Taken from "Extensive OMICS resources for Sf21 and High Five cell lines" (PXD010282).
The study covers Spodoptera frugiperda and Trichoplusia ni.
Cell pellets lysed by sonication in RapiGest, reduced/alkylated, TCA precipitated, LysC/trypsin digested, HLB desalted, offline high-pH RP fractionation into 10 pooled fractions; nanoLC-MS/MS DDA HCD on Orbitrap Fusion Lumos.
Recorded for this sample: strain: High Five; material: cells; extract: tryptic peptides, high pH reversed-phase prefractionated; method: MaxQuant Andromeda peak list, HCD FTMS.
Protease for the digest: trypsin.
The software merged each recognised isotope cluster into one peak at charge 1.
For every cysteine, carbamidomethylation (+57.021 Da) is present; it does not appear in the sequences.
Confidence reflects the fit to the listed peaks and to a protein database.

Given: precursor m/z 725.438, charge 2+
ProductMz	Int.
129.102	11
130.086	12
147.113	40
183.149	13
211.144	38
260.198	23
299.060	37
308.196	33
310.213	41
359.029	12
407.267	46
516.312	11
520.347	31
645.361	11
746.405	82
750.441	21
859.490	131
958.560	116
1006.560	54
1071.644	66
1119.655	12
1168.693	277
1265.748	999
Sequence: LAPPLVITEQQIK
Confidence: 99%
Explained intensity: 94% | Bonds covered: 10 of 12 | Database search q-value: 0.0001 | Organism: Trichoplusia ni
Explained peaks: 147.113 (y1); 260.198 (y2); 516.312 (y4); 645.361 (y5); 746.405 (y6); 859.490 (y7); 958.560 (y8); 1071.644 (y9); 1168.693 (y10); 1265.748 (y11); 129.102 (y1-H2O); 130.086 (y1-NH3); 183.149 (int. PL-CO); 211.144 (int. PL); 308.196 (int. PPL); 310.213 (int. PLV); 407.267 (int. PPLV); 520.347 (int. PPLVI)